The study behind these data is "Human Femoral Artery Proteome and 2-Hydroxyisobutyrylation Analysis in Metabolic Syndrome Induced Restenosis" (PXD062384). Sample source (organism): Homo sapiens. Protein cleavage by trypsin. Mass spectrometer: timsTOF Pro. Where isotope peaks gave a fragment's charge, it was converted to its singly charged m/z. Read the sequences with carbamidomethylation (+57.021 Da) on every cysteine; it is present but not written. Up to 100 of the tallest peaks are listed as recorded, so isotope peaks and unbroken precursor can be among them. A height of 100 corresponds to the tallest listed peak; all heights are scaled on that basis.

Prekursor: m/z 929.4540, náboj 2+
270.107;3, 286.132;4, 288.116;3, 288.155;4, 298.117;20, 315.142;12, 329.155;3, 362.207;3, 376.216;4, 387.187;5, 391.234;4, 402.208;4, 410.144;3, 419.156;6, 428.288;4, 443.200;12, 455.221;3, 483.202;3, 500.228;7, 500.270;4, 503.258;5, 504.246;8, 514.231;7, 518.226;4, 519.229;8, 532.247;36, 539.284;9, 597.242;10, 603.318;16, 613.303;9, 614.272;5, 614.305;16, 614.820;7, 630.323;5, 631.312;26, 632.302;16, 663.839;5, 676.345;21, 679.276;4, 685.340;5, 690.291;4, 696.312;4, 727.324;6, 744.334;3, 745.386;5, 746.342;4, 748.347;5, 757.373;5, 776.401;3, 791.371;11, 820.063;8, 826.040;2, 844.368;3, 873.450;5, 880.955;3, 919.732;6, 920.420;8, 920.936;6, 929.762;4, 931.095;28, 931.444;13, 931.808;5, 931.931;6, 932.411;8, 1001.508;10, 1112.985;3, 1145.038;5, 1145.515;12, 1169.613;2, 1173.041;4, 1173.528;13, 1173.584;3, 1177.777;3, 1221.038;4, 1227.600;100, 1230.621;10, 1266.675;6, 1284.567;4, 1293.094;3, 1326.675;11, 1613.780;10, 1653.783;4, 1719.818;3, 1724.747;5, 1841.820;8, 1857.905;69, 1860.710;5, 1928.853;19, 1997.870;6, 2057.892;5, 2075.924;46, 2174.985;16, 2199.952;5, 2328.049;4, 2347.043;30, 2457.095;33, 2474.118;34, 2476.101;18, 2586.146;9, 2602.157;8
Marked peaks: 503.258 [y4] | 632.302 [y5] | 745.386 [y6] | 873.450 [y7] | 1001.508 [y8] | 1227.600 [y10] | 614.305 [y10(2+)] | 1326.675 [y11] | 663.839 [y11(2+)] | 1613.780 [y14] | 532.247 [b5] | 631.312 [b6] | 514.231 [b5-H2O] | 613.303 [b6-H2O] | 603.318 [a6] | 920.936 [parent-NH3(2+)] | 1857.905 [parent] | 387.187 [TGEV internal]
Matches:
  MLTGEVPEQQLEEAQR [almost certain]
Elemental formula: C77H128N22O29S
Theoretical neutral mass: 1856.8938 Da
Error: -0.2 ppm
Matched intensity: 35%
Protein: Collagen alpha-3(VI) chain (COL6A3, P12111)
Residues: 2742-2757
Residues whose order the peaks leave open: M1-L2, T3-E5, P7-E8, E13-R16